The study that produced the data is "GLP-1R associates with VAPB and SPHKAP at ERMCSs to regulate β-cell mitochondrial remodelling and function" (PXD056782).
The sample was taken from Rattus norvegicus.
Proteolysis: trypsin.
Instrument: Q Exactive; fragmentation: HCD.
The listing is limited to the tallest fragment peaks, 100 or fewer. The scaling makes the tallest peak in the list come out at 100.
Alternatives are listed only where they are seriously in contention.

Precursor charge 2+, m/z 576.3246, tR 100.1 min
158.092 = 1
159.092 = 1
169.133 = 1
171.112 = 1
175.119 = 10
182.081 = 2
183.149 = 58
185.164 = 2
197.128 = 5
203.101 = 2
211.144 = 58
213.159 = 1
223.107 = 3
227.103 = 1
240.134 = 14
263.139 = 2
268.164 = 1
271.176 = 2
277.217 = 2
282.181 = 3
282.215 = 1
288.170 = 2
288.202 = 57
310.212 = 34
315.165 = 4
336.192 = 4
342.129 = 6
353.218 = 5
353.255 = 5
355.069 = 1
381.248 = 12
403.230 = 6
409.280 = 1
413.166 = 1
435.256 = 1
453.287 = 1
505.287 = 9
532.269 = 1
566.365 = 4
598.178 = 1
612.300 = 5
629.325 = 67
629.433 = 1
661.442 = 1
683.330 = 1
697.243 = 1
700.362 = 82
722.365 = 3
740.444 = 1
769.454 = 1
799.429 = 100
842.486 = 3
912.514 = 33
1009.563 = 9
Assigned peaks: 175.119 y(1), 288.202 y(2), 403.230 y(3), 532.269 y(4), 629.325 y(5), 315.165 y(5)(2+), 700.362 y(6), 799.429 y(7), 912.514 y(8), 1009.563 y(9), 505.287 y(9)(2+), 240.134 b(2), 353.218 b(3), 158.092 y(1)-17, 271.176 y(2)-17, 612.300 y(5)-17, 683.330 y(6)-17, 171.112 int. VA, 183.149 int. PL-28, 185.164 int. LV-28, 211.144 int. PL, 213.159 int. LV, 227.103 int. PE, 268.164 int. VAP, 310.212 int. PLV, 342.129 int. PED, 381.248 int. PLVA, 413.166 int. APED
Putative peptide: (carb)-VPLVAPEDLR
How sure: medium
Precursor neutral mass: 1150.635 Da